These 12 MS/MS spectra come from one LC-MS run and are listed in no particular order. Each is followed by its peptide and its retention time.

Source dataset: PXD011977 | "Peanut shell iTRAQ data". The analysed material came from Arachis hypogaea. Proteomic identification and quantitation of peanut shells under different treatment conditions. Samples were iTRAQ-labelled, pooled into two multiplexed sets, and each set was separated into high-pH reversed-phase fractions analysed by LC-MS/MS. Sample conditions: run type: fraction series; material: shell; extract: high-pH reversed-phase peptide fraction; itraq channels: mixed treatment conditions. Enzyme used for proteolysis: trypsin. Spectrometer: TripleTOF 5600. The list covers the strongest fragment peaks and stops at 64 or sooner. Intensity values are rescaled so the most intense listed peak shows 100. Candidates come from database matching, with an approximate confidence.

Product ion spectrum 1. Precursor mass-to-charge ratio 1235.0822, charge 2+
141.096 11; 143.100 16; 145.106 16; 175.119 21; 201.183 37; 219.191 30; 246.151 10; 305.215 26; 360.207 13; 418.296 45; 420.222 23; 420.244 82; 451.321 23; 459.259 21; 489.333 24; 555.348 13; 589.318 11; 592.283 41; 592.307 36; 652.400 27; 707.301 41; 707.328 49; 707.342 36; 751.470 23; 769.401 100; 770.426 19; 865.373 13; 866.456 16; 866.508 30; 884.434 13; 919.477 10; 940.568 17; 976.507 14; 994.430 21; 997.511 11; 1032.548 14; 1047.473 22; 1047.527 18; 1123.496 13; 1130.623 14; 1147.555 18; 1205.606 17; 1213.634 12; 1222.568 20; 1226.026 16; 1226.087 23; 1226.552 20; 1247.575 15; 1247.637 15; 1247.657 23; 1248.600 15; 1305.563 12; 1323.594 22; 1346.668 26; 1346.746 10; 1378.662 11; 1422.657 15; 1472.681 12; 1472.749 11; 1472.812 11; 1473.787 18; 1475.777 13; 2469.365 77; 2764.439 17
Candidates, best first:
- (+304.21)-DGDDGTEEVTVYDYFVNAR: very strong
Peak annotations:
769.401: y6
420.244: b1
707.328: b4
592.283: b3
305.215: cleaved tag
1346.668: y11
1226.087: p-H2O(2+)
1323.594: b10
1047.473: y8
459.259: y4
175.119: y1
994.430: b7
1226.552: p-NH3(2+)
1422.657: b11
884.434: y7
865.373: b6
1305.563: b10-H2O
589.318: y5-NH3
Recorded at 42.5 min

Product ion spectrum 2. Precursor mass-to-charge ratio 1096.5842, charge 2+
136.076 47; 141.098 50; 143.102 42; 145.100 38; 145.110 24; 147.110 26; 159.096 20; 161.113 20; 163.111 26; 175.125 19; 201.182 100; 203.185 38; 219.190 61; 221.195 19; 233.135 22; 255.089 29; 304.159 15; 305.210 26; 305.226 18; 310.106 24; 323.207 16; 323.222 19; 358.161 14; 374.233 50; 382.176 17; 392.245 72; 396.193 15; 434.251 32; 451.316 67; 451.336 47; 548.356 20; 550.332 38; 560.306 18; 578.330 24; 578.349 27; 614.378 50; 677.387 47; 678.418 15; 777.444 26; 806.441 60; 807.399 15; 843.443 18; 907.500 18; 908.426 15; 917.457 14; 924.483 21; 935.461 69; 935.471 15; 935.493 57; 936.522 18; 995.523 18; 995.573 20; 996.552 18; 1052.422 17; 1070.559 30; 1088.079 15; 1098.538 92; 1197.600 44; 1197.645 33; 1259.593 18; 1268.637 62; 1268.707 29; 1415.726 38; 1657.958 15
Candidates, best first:
- (+304.21)-SWVEEYVAFYYK(+304.21): very strong
Peak annotations:
1098.538: b6
392.245: b1
451.316: y1
1268.637: b8
806.441: b4
614.378: y2
136.076: immonium Y
677.387: b3
1197.600: b7
1415.726: b9
550.332: a2
305.210: cleaved tag
777.444: y3
578.330: b2
907.500: y4-NH3
560.306: b2-H2O
382.176: int. AFY
1088.079: p-NH3(2+)
935.471: b5
358.161: int. VEE
917.457: b5-H2O
Recorded at 49.5 min

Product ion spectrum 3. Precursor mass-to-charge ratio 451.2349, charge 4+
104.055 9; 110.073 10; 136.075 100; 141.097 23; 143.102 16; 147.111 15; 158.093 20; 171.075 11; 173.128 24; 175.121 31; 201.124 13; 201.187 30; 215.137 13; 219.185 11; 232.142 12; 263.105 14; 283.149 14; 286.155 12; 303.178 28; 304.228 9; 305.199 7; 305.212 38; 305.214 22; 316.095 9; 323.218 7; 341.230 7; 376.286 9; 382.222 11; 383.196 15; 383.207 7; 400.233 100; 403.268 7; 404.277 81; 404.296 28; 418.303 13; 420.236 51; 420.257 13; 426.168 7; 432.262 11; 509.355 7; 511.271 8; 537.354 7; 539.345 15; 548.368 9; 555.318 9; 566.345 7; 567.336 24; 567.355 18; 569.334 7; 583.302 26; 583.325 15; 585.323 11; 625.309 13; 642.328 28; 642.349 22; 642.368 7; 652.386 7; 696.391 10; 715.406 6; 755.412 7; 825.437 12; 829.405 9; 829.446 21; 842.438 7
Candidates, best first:
- (+304.21)-VYFDMSIGGQPAGR: very strong
Peak annotations:
400.233: y4
136.075: immonium Y
404.277: b1
305.212: cleaved tag
175.121: y1
642.328: y7
303.178: y3
173.128: int. SI-CO
567.336: b2
829.446: b4
158.093: y1-NH3
539.345: a2
625.309: y7-NH3
201.124: int. SI
232.142: y2
286.155: y3-NH3
825.437: y9-NH3
696.391: b3-H2O
104.055: immonium M
376.286: a1
511.271: y5-NH3
755.412: y8
426.168: int. YFD
383.207: y4-NH3
842.438: y9
Recorded at 29.7 min

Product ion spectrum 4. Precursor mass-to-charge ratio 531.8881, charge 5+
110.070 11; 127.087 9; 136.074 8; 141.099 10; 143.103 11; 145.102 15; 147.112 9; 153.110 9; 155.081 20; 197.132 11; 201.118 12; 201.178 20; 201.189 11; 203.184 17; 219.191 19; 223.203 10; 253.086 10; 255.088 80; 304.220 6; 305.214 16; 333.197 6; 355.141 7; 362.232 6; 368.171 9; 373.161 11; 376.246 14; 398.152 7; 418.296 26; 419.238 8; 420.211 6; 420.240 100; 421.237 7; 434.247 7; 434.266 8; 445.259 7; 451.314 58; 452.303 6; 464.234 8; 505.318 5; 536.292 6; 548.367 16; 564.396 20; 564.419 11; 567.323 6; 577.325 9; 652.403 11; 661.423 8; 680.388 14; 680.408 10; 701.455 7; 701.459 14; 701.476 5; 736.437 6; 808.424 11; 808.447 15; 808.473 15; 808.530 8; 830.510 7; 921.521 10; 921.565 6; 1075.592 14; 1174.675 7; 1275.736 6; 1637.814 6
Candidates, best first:
- (+304.21)-DIFQIPGMSSTVNMEHIK(+304.21): very strong
Peak annotations:
420.240: b1
451.314: y1
564.396: y2
305.214: cleaved tag
808.447: b4
1075.592: b7
680.388: b3
701.459: y3
652.403: a3
110.070: immonium H
921.521: b5
1174.675: y7
830.510: y4
1637.814: y12
505.318: a2
Recorded at 38.5 min

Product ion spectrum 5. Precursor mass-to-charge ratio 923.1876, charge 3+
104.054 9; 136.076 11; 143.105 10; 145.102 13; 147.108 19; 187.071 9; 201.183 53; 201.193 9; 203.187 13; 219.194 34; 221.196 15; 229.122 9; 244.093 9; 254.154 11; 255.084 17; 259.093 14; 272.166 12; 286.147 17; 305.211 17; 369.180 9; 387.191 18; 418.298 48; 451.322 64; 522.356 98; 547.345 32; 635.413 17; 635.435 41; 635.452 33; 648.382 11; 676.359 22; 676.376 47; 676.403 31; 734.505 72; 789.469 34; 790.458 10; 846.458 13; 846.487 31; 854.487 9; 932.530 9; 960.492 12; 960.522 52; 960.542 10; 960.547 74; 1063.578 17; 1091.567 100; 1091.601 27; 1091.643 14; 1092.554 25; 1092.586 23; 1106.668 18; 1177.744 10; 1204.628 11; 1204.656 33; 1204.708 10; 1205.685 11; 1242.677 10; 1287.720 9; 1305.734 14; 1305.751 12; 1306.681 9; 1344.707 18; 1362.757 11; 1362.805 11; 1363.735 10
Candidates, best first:
- (+304.21)-LEELGNMLTGLDAGDSIVIAK(+304.21): very strong
Peak annotations:
1091.567: b7
522.356: y2
734.505: y4
451.322: y1
960.522: b6
418.298: b1
676.376: b3
635.435: y3
789.469: b4
1204.656: b8
547.345: b2
846.487: b5
1106.668: y8
1344.707: b10-H2O
1063.578: a7
305.211: cleaved tag
259.093: int. EE
648.382: a3
932.530: a6
104.054: immonium M
187.071: int. DA
244.093: int. DAG
Recorded at 58.9 min

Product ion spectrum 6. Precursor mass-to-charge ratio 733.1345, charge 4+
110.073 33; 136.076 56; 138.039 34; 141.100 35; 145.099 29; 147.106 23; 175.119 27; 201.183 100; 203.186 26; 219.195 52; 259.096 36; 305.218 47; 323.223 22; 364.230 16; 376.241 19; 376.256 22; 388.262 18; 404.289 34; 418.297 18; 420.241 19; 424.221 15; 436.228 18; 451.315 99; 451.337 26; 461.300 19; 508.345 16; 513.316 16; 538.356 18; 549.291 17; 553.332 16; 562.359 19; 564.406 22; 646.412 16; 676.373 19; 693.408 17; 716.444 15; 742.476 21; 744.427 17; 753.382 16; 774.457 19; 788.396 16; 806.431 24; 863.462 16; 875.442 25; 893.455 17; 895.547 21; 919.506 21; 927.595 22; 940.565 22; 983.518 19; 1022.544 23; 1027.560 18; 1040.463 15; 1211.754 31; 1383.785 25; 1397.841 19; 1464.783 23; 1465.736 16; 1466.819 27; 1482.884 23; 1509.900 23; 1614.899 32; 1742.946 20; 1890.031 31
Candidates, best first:
- (+304.21)-VGTEDSFFEMVSLRPGGTYTK(+304.21): very strong
Peak annotations:
451.315: y1
136.076: immonium Y
404.289: b1
1890.031: y14
1383.785: y10
875.442: b6-H2O
806.431: b5
1482.884: y11
1742.946: y13
461.300: b2
562.359: b3
1027.560: y7
893.455: b6
863.462: y13-NH3(2+)
788.396: b5-H2O
Recorded at 41.5 min

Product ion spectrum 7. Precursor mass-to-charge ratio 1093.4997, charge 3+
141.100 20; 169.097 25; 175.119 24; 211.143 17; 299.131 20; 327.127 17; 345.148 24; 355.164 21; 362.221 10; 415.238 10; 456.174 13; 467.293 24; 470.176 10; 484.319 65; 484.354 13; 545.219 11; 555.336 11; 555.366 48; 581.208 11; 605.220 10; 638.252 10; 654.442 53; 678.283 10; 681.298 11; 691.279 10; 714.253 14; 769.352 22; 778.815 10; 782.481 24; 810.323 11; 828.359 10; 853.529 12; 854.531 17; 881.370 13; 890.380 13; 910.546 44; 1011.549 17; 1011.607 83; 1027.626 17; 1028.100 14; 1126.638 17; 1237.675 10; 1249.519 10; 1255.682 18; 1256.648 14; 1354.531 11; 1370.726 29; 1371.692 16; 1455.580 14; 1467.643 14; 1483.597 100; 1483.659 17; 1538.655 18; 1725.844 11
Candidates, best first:
- (+42.01)-SNTEAEHREEEEAPAGEDEDTGAQVAPIVR: very strong
Peak annotations:
1483.597: b12
1011.607: y10
484.319: y4
654.442: y6
555.366: y5
910.546: y9
169.097: int. AP
175.119: y1
467.293: y4-NH3
782.481: y7
355.164: int. PAGE
1255.682: y12
327.127: b3-H2O
1126.638: y11
211.143: int. PI
1467.643: y27(2+)
456.174: b4-H2O
881.370: b16-H2O(2+)
890.380: b16(2+)
853.529: y8
545.219: b5
1354.531: b11
1237.675: y12-H2O
Recorded at 11.7 min

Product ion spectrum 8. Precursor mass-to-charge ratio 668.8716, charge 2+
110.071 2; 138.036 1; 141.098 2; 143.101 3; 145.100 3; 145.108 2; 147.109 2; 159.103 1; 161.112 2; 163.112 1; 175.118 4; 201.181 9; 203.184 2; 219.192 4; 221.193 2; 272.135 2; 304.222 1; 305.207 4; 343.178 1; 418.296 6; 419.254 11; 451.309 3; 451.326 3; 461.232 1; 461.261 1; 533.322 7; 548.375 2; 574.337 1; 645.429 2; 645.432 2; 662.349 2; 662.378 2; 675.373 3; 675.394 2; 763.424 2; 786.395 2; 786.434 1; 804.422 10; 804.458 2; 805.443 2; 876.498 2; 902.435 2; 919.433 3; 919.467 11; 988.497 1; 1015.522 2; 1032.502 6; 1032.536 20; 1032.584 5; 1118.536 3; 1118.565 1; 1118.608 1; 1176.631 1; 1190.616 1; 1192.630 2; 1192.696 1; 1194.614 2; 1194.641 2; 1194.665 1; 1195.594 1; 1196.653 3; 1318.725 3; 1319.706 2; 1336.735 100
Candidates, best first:
- (+304.21)-LDETLTANR: very strong
Peak annotations:
1336.735: p
804.422: y7
533.322: b2
418.296: b1
175.118: y1
919.433: y8
675.373: y6
272.135: y2-NH3
763.424: b4
662.378: b3
876.498: b5
902.435: y8-NH3
343.178: y3-NH3
574.337: y5
Recorded at 13.7 min

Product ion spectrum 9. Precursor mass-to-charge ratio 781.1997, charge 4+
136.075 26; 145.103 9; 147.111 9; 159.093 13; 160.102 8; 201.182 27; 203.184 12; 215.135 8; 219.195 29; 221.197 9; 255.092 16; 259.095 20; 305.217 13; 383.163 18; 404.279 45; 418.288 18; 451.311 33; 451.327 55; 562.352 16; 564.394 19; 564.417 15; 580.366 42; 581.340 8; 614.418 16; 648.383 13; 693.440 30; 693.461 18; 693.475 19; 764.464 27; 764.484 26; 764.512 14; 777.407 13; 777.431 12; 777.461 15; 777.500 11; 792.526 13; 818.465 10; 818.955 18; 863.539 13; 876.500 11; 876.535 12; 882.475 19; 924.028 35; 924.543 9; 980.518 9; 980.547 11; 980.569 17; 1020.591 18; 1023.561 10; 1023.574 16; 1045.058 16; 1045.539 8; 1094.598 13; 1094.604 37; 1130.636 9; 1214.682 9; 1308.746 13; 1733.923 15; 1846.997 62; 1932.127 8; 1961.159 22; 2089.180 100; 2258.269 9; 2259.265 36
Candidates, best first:
- (+304.21)-LTEEVFAITGRDPLIEVAVALEK(+304.21): very strong
Peak annotations:
2089.180: b16
1846.997: b14
580.366: y2
1094.604: b7
2259.265: b18
924.028: b14(2+)
451.311: y1
693.440: y3
764.484: y4
259.095: int. EE
818.955: b12(2+)
562.352: y2-H2O
1045.058: b16(2+)
1733.923: b13
1308.746: b9
648.383: b3
863.539: y5
777.431: b4
876.500: b5
980.547: b15(2+)
1023.561: b6
Recorded at 59.4 min

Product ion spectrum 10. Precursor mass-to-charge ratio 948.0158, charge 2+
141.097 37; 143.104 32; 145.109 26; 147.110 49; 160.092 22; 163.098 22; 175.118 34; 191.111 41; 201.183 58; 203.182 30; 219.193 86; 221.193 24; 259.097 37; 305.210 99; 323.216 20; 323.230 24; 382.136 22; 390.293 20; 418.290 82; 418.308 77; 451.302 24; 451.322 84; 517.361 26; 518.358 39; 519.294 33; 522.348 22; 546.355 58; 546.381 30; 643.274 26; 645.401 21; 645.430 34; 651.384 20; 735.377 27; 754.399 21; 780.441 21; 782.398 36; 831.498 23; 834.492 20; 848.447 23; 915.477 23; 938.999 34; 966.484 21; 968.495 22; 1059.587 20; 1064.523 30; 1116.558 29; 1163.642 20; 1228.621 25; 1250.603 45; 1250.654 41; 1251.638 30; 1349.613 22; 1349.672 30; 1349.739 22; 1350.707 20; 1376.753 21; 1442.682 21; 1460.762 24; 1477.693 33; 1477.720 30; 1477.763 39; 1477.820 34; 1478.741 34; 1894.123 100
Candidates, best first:
- (+304.21)-LQVWDTLSESAVSR: very strong
Peak annotations:
305.210: cleaved tag
418.290: b1
546.355: b2
1250.603: y11
518.358: a2
938.999: p-H2O(2+)
175.118: y1
645.430: b3
519.294: y5
1349.672: y12
1477.720: y13
1064.523: y10
735.377: y7
831.498: b4
848.447: y8
1376.753: b9
Recorded at 43.5 min

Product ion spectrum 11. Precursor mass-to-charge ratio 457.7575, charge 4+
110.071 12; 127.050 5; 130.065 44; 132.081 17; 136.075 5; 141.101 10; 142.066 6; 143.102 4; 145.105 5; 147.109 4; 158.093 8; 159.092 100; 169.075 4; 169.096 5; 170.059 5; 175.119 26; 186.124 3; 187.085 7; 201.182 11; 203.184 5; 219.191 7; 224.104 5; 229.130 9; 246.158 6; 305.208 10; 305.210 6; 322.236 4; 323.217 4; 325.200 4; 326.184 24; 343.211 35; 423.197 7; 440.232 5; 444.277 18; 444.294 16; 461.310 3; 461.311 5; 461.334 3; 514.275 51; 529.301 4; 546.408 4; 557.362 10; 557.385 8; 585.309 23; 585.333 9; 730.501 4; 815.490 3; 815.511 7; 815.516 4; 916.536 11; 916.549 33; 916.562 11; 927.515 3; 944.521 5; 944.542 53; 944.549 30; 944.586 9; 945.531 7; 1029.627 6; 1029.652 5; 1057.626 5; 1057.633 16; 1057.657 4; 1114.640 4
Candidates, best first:
- (+304.21)-RIPSGELWAGNPAR: very strong
Peak annotations:
159.092: immonium W
514.275: y5
343.211: y3
916.549: a6
944.549: b6
175.119: y1
326.184: y3-NH3
585.309: y6
1057.633: b7
557.362: b2-NH3
141.101: int. PA-CO
229.130: y4(2+)
158.093: y1-NH3
815.511: b5
246.158: y2
169.096: int. PA
440.232: y4-NH3
461.311: b1
546.408: a2
325.200: y3-H2O
927.515: b6-NH3
Recorded at 16.2 min

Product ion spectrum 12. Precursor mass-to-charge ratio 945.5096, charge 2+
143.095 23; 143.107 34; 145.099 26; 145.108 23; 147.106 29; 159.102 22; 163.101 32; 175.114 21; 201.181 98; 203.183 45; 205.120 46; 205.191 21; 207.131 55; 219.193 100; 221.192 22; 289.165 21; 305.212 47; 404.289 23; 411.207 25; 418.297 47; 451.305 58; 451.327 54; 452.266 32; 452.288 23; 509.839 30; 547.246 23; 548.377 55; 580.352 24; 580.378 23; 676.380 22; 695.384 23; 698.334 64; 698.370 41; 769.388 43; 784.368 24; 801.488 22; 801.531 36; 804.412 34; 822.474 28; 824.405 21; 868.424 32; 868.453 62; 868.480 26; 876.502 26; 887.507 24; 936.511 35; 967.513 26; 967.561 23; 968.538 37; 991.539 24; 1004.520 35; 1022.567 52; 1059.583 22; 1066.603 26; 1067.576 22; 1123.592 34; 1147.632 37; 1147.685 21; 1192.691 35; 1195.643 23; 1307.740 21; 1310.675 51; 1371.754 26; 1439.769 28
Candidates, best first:
- (+304.21)-FMDAVVVEDEK(+304.21): very strong
Peak annotations:
868.453: b5
451.327: y1
1022.567: y6
1310.675: b9
305.212: cleaved tag
769.388: b4
1192.691: y8
936.511: p-H2O(2+)
967.513: b6
1066.603: b7
580.352: y2
695.384: y3
1195.643: b8
452.288: b1
Recorded at 30.6 min